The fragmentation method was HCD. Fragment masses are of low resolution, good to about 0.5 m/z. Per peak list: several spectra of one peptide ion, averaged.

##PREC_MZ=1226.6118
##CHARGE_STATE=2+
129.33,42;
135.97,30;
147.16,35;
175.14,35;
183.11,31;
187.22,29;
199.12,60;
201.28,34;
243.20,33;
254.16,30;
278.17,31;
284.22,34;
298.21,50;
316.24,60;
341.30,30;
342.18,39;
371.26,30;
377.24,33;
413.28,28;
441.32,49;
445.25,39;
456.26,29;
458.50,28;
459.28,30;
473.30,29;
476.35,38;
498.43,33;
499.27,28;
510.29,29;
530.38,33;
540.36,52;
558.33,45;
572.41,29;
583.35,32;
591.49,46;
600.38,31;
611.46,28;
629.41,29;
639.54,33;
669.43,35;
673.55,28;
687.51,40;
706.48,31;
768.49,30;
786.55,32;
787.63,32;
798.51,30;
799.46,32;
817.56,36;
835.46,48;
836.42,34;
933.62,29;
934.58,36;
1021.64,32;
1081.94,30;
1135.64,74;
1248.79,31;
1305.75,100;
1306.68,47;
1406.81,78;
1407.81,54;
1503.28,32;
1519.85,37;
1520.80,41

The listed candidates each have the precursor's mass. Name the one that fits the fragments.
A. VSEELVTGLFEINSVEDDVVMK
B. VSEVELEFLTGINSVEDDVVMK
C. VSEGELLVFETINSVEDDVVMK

(B)
Ion matches (b and y): 15 for A, 18 for B and 13 for C.

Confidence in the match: 0.99
Interpreted peaks: {"147.16": "y1", "278.17": "y2", "377.24": "y3", "476.35": "y4", "591.49": "y5", "706.48": "y6", "835.46": "y7", "934.58": "y8", "1021.64": "y9", "1135.64": "y10", "1248.79": "y11", "1305.75": "y12", "1406.81": "y13", "1519.85": "y14", "187.22": "b2", "316.24": "b3", "786.55": "b7", "933.62": "b8", "459.28": "y4-NH3", "298.21": "b3-H2O", "768.49": "b7-H2O", "629.41": "a6", "1306.68": "y12 13C", "1407.81": "y13 13C", "1520.80": "y14 13C"}